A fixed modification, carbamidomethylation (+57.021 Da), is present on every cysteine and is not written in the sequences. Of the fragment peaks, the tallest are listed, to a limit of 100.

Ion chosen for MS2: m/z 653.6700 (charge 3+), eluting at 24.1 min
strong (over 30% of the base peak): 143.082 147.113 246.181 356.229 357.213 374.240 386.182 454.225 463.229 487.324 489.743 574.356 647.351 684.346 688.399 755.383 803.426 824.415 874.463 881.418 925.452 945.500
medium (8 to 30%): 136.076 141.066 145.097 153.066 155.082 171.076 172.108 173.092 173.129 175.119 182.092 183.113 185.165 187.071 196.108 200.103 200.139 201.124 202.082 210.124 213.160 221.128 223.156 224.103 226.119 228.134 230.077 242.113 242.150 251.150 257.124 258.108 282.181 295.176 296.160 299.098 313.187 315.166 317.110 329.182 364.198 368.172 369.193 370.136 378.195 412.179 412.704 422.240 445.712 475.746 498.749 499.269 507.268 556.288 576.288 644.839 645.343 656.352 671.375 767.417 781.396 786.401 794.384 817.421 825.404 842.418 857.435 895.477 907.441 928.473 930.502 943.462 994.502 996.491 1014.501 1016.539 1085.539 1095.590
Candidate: TFHIGGAASTAAADNSIQVK (high)
Modifications: none | Calculated mass: 1957.9858 Da | Backbone bonds with an ion: 16 of 19 | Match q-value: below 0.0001 | Species: Aliivibrio salmonicida | Order not shown by the fragments: T1-H3, G6-A7
Marked peaks: 147.113: y1 | 246.181: y2 | 374.240: y3 | 487.324: y4 | 574.356: y5 | 688.399: y6 | 803.426: y7 | 874.463: y8 | 945.500: y9 | 1016.539: y10 | 386.182: b3 | 499.269: b4 | 556.288: b5 | 684.346: b7 | 755.383: b8 | 378.195: b8++ | 842.418: b9 | 943.462: b10 | 1014.501: b11 | 1085.539: b12 | 356.229: y3-H2O | 357.213: y3-NH3 | 671.375: y6-NH3 | 786.401: y7-NH3 | 857.435: y8-NH3 | 928.473: y9-NH3 | 368.172: b3-H2O | 369.193: b8-H2O++ | 412.704: b9-H2O++ | 925.452: b10-H2O | 463.229: b10-H2O++ | 996.491: b11-H2O | 498.749: b11-H2O++ | 221.128: a2 | 656.352: a7 | 143.082: int. AA | 145.097: int. TA-CO | 155.082: int. TA-H2O | 173.092: int. TA | 173.129: int. SI-CO | 183.113: int. SI-H2O | 187.071: int. AD | 200.139: int. QV-CO | 201.124: int. SI | 202.082: int. NS | 223.156: int. HI-CO | 228.134: int. QV | 230.077: int. DN | 242.150: int. IQ | 251.150: int. HI | 257.124: int. GGAA | 258.108: int. AAD | 299.098: int. DNS-H2O | 315.166: int. NSI | 317.110: int. DNS | 329.182: int. SIQ
Probable second peptide in the scan: QAILSM[+15.9949]PQFQK (2+), giving 200.103: b2 | 313.187: b3 | 422.240: y3 | 647.351: y5 | 794.384: y6 | 881.418: y7 | 994.502: y8

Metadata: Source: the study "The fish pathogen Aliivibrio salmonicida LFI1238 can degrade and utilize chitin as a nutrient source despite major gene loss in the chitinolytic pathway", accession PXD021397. The sample is from Aliivibrio salmonicida LFI1238. Sample conditions: strain: LFI1238; medium: minimal medium with 1% beta-chitin as sole carbon source; time: mid-exponential phase. Peptides were generated by digestion with trypsin. The instrument in this experiment was Q Exactive; ions were fragmented by HCD.